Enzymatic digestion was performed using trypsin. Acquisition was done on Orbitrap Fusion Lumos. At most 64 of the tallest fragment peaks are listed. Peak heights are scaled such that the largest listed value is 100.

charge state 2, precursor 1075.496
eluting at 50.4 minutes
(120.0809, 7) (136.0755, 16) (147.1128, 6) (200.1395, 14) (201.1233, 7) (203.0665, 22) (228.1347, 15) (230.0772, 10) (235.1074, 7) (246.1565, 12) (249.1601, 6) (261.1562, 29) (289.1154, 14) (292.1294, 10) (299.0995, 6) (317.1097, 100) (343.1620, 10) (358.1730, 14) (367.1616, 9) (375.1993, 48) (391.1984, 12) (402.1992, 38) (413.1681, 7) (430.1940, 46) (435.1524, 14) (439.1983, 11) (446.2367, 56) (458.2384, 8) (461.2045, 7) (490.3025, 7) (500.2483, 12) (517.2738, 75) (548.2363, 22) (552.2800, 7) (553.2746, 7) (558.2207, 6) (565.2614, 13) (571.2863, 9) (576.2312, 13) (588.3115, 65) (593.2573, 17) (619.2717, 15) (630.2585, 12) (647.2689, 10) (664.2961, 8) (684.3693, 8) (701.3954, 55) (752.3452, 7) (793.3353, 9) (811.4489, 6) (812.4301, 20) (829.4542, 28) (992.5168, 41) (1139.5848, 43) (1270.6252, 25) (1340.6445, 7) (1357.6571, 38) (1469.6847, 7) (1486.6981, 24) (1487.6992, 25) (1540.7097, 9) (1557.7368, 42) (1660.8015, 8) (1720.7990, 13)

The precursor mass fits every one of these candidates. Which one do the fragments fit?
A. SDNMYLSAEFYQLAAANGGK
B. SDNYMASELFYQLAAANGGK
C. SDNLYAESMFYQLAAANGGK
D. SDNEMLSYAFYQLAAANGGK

The answer is C.

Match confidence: firm, 99%
Matched peaks: y1 at 147.1128, y3 at 261.1562, y4 at 375.1993, y5 at 446.2367, y6 at 517.2738, y7 at 588.3115, y8 at 701.3954, y9 at 829.4542, y10 at 992.5168, y11 at 1139.5848, y12 at 1270.6252, y13 at 1357.6571, y14 at 1486.6981, y15 at 1557.7368, y16 at 1720.7990, b2 at 203.0665, b3 at 317.1097, b4 at 430.1940, b5 at 593.2573, b6 at 664.2961, b7 at 793.3353, y4-NH3 at 358.1730, y6-NH3 at 500.2483, y7-NH3 at 571.2863, y8-NH3 at 684.3693, y9-NH3 at 812.4301, y14-NH3 at 1469.6847, y15-NH3 at 1540.7097, b3-H2O at 299.0995, b4-NH3 at 413.1681, b5-NH3 at 576.2312, b6-NH3 at 647.2689, a3 at 289.1154, a4 at 402.1992, a5 at 565.2614, internal NL-CO at 200.1395, internal NL at 228.1347, internal DN at 230.0772, internal YA at 235.1074, internal YQ at 292.1294, internal DNL at 343.1620, internal NLY at 391.1984, internal FYQ at 439.1983, internal FYQL at 552.2800, imm. F at 120.0809, imm. Y at 136.0755, y14 13C at 1487.6992